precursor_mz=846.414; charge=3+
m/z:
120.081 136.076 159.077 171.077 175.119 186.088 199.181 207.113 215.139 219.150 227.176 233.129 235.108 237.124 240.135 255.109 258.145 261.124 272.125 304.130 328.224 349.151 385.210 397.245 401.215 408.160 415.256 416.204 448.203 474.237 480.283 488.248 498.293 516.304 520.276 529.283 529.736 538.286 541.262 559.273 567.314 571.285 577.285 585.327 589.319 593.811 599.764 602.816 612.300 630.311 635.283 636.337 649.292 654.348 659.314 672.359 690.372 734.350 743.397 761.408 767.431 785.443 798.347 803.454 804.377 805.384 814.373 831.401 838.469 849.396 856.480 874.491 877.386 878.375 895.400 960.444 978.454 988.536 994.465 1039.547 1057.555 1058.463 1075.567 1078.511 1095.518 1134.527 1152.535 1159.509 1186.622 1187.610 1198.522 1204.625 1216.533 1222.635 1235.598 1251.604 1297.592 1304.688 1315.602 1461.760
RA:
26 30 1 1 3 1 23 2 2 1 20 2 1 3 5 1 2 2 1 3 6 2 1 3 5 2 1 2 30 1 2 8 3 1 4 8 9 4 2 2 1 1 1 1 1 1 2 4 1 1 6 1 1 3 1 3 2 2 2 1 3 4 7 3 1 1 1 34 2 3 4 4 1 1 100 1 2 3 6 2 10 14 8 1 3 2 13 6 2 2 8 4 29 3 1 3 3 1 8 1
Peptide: ILTSTSSLANSFVGTYPYM[+15.9949]SPER - 99%
Mods: oxidation on M19 | Calculated mass: 2536.2156 Da | Matched intensity: 86% | Protein match: Mitogen-activated protein kinase kinase 1 (MKK1, Q94A06) | Residues whose order the peaks leave open: P21-E22
Fragment matches:
mz,ion
895.400,y7
831.401,y7-CH4SO
136.076,imm Y
448.203,y7++
1216.533,y10
120.081,imm F
199.181,a2
227.176,b2
1058.463,y8
1152.535,y10-CH4SO
1057.555,b11-H2O
529.736,y8++
1075.567,b11
1315.602,y11
488.248,y4
1198.522,y10-H2O
798.347,y6
1159.509,y9
994.465,y8-CH4SO
635.283,y5
328.224,b3
240.135,int VGT-H2O
401.215,y3
1204.625,b12-H2O
785.443,b8-H2O
874.491,b9
856.480,b9-H2O
1297.592,y11-H2O
175.119,y1
1251.604,y11-CH4SO
672.359,b7-H2O
1095.518,y9-CH4SO
397.245,b4-H2O
803.454,b8
1222.635,b12
988.536,b10
498.293,b5-H2O
233.129,int YP-CO
416.204,y7-CH4SO++
690.372,b7
261.124,int YP
215.139,int LT
734.350,y6-CH4SO
599.764,y10-H2O++
258.145,int VGT
349.151,int NSF
408.160,int PYM[+15.9949]
207.113,int SF-CO
878.375,y7-NH3
1461.760,b15-H2O
235.108,int SF
516.304,b5
1304.688,b13-NH3
186.088,int AN
415.256,b4
571.285,y5-CH4SO
877.386,y7-H2O
159.077,int GT
585.327,b6-H2O

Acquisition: Sample source (organism): Arabidopsis thaliana. The sample: material: aerial parts; treatment: wind 4 m/s for 5 min; genotype: MKK1-TurboID transgenic. Acquisition instrument: Orbitrap Fusion Lumos.